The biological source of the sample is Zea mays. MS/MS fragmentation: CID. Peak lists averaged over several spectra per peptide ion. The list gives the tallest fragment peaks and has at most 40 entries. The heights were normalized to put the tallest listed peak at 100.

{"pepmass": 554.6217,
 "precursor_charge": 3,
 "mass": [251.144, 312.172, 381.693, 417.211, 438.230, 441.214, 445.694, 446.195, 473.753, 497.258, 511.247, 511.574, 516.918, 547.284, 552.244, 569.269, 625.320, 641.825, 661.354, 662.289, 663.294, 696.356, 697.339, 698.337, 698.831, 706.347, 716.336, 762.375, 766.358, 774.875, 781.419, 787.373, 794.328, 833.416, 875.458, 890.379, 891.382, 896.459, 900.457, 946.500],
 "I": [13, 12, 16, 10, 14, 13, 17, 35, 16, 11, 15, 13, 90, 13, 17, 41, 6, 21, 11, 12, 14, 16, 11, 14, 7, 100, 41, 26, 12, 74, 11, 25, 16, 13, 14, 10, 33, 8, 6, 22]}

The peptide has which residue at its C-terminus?
Arginine, R.

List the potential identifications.
IHERPELAFQEHR (almost certain, 99%)

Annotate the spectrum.
706.347 → y11++
516.918 → y12+++
774.875 → y12++
569.269 → y4
716.336 → y5
762.375 → b6
787.373 → y6
946.500 → b8
641.825 → y10++
552.244 → y4-NH3
473.753 → b8++
381.693 → b6++
875.458 → b7
438.230 → b7++
251.144 → b2
441.214 → y3
547.284 → b9++
312.172 → y2
766.358 → y12-NH3++
697.339 → y11-H2O++
900.457 → y7